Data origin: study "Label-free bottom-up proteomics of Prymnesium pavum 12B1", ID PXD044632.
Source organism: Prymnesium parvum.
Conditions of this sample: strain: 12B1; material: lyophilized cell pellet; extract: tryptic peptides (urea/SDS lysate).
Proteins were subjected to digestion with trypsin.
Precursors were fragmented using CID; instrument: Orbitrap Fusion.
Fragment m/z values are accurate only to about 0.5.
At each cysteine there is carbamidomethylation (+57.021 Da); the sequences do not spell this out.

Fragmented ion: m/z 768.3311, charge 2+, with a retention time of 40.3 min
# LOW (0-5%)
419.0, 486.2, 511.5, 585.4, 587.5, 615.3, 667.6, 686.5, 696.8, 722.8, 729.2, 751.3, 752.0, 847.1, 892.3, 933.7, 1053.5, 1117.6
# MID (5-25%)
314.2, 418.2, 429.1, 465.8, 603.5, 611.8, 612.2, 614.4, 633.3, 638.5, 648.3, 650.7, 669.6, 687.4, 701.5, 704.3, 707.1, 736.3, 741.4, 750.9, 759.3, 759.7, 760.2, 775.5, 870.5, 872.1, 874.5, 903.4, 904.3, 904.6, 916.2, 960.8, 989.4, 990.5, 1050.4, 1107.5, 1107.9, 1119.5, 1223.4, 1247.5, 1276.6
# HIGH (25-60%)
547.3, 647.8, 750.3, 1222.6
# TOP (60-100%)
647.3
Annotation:
b3 314.2
y3 418.2
b4 429.1
b5 486.2
y4 547.3
y10++ 611.8
b6 633.3
y11-H2O++ 638.5
y11++ 647.3
precursor-H2O++ 759.3
y7 903.4
b9 989.4
b9 isotope 990.5
y8 1050.4
y9 1107.5
y10 1222.6
y10 isotope 1223.4
b11 1247.5
y11-NH3 1276.6
Putative IDs:
#1 LEAN[+0.9840]GM[+15.9949]ENIEENR (confidence 98%)
Modified residues: deamidation on N4 and oxidation on M6
Monoisotopic mass: 1534.6570 Da
Matched intensity: 49%
Cleavages seen: 8 of 12
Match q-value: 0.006
Source protein: Fructose-bisphosphate aldolase (AB1Y20_009812, A0AB34K5M0)
Position in protein: 75-87
Order taken from the database: L1-E2, E7-I9, N12-R13